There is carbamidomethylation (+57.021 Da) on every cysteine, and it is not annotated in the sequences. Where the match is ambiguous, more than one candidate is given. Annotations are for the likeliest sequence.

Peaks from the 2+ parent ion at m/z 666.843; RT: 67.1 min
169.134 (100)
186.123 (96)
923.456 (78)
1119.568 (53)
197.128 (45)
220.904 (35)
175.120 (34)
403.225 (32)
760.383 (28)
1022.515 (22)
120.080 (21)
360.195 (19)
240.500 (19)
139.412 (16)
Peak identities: 169.134 VP-CO internal, 175.120 y1, 186.123 a2, 197.128 VP internal, 403.225 y3, 760.383 y6, 923.456 y7, 1022.515 y8, 1119.568 y9
Rank 1: NVPVYLEDIDR
Probability: 99%
Alternatives: none
Mods: none
Calculated monoisotopic mass: 1331.6721 Da
Share of listed intensity explained: 82%
Cleavages seen: 6 of 10
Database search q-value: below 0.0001
Taxon: Streptococcus pneumoniae
Neutral mass: 1331.671 Da

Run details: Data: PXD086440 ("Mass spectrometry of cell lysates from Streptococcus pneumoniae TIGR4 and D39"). The study's record names Streptococcus pneumoniae TIGR4 and Streptococcus pneumoniae D39. Protease for the digest: trypsin. Tandem mass spectra were obtained on Q Exactive HF.